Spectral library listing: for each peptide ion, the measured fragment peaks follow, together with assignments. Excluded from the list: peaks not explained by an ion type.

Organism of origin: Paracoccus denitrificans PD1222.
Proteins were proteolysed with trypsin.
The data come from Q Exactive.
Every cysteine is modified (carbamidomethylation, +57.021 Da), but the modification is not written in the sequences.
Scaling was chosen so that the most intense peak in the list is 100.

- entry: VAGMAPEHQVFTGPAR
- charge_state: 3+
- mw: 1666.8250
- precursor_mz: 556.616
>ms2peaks
120.081   99% "Imm-F"
143.118   100% "a2"
161.075   7% "int(GM-CO)"
171.113   70% "b2"
175.120   48% "y1"
189.069   30% "int(GM)"
228.134   50% "b3"
260.106   33% "int(AGM)"
492.221   9% "int(PEHQ)"
501.277   15% "y5"
506.773   28% "y9(2+)"
619.818   41% "y11(2+)"
648.346   50% "y6"
655.338   15% "y12(2+)"
747.417   46% "y7"
749.373   8% "y14(2+)"
784.889   29% "y15(2+)"
875.479   37% "y8"
1012.552   14% "y9"
1141.570   10% "y10"
1238.621   24% "y11"
END
Estimated confidence: 99%

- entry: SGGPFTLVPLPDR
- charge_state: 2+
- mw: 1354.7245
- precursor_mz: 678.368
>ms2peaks
112.087   2% "Imm-R-NH3"
120.081   17% "Imm-F"
155.082   8% "int(GP)"
175.119   28% "y1"
197.128   3% "int(VP)"
212.104   3% "int(GGP)"
213.087   4% "int(PD)"
215.139   2% "int(TL)"
217.134   10% "int(PF-CO)"
245.130   2% "int(PF)"
328.166   4% "int(PFT-H2O)"
346.176   4% "int(PFT)"
370.171   9% "y3-NH3"
387.198   12% "y3"
403.200   2% "int(GPFT)"
418.207   4% "a5"
446.204   7% "b5"
459.257   3% "int(PFTL)"
529.242   7% "b6-H2O"
547.252   7% "b6"
580.306   2% "y5-NH3"
597.337   100% "y5"
642.321   12% "b7-H2O"
660.334   3% "b7"
696.405   40% "y6"
741.395   4% "b8-H2O"
809.488   28% "y7"
910.540   20% "y8"
1057.597   8% "y9"
END
Estimated confidence: 99%

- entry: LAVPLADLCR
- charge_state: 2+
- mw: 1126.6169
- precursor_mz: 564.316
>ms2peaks
86.097   72% "Imm-L/I"
112.088   3% "Imm-R-NH3"
143.117   3% "int(AV-CO)"
157.134   26% "a2"
158.092   3% "y1-NH3"
159.076   8% "int(AD-CO)"
171.113   8% "int(AV)"
175.119   21% "y1"
183.150   34% "int(PL-CO)"
185.129   98% "b2"
187.072   5% "int(AD)"
197.129   4% "int(VP)"
211.145   20% "int(PL)"
282.181   3% "int(PLA)"
284.196   4% "b3"
397.207   3% "int(PLAD)"
422.722   38% "y7(2+)"
448.234   14% "y3"
634.298   39% "y5"
747.380   22% "y6"
827.411   5% "y7-NH3"
844.436   100% "y7"
943.503   4% "y8"
END
Estimated confidence: 99%